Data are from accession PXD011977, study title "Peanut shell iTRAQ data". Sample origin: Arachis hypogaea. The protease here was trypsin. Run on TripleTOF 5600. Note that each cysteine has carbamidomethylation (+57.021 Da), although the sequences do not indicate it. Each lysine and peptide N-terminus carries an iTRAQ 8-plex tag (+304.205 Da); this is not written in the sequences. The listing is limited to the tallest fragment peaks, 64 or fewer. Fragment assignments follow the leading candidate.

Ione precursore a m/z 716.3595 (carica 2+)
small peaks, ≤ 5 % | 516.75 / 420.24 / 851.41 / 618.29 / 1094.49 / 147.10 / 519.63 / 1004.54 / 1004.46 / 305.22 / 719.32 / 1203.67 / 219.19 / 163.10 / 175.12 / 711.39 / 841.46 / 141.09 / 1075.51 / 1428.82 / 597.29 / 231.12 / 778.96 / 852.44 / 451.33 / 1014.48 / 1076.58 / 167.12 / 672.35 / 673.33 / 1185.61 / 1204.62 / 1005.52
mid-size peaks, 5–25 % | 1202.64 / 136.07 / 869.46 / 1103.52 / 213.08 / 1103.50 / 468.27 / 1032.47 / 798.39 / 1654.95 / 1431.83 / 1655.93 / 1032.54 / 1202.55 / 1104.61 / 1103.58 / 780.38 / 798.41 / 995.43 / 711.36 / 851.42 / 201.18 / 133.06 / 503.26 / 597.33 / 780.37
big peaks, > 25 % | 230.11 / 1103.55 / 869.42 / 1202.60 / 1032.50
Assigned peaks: y2 +PN at 230.11 | b1 +Y at 468.27 | b2 +E at 597.33 | b3 +N at 711.36 | b4 +S at 798.39 | b5 +A at 869.42 | b6 +Y at 1032.50 | b7 +A at 1103.52 | b8 +V at 1202.60 | y2-NH3 at 213.08 | b4-H2O at 780.38 | b5-H2O at 851.42 | b6-H2O at 1014.48 | immonium Y at 136.07
Interpretation: YENSAYAVPN, probability 99%
Modifications: only the fixed ones
Molecular formula: C57[13C]7H94N15[15N]O21
Calculated monoisotopic mass: 1430.6985 Da
Intensity explained: 48%
Bond coverage: 8 of 9
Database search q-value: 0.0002
Neutral mass: 1430.704 Da